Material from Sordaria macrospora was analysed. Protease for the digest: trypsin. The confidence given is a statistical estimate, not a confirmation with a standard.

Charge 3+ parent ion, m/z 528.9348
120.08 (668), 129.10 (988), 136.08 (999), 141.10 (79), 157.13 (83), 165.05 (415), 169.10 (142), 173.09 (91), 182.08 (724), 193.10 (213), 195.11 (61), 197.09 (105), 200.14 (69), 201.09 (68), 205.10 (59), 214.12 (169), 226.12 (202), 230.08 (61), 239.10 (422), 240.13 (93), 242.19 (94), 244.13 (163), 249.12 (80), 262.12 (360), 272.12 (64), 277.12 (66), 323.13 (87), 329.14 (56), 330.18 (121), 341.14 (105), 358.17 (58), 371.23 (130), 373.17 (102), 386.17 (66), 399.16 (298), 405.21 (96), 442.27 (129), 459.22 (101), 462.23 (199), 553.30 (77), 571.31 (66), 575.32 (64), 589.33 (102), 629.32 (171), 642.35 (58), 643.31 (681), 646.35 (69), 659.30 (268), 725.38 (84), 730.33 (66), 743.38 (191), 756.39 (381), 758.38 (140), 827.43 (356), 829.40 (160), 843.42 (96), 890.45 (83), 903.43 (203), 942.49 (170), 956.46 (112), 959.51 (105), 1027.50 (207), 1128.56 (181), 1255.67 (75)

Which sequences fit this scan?
1. VNDKTAEALKEFGY - high

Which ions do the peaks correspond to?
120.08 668 Imm-F
129.10 988 ?
136.08 999 Imm-Y
141.10 79 ?
157.13 83 ?
165.05 415 ?
169.10 142 ?
173.09 91 int TA
182.08 724 y1
193.10 213 ?
195.11 61 ?
197.09 105 b2-NH3
200.14 69 ?
201.09 68 int AE
205.10 59 int FG
214.12 169 b2
226.12 202 ?
230.08 61 int ND
239.10 422 y2
240.13 93 ?
242.19 94 int LK
244.13 163 int DK
249.12 80 int EF-CO
262.12 360 ?
272.12 64 int AEA
277.12 66 int EF
323.13 87 ?
329.14 56 b3
330.18 121 ?
341.14 105 ?
358.17 58 int NDK
371.23 130 int LKE
373.17 102 int TAEA
386.17 66 y3
399.16 298 ?
405.21 96 y7-H2O(2+)
442.27 129 int EALK
459.22 101 int NDKT
462.23 199 int KEFG
553.30 77 ?
571.31 66 ?
575.32 64 ?
589.33 102 ?
629.32 171 b6
642.35 58 ?
643.31 681 y5
646.35 69 ?
659.30 268 ?
725.38 84 ?
730.33 66 ?
743.38 191 ?
756.39 381 y6
758.38 140 b7
827.43 356 y7
829.40 160 b8
843.42 96 ?
890.45 83 ?
903.43 203 ?
942.49 170 b9
956.46 112 y8
959.51 105 ?
1027.50 207 y9
1128.56 181 y10
1255.67 75 ?

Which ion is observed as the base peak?
Assignment for m/z 136.08: Imm-Y, i.e. the immonium ion of tyrosine.

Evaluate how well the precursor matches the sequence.
The calculated m/z is 528.9350, so the error is -0.4 ppm.

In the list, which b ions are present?
b2, b3, b6, b7, b8 and b9.

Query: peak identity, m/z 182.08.
m/z: 182.08 | Ion: y1 | Description: the last residue (Y), charge 1+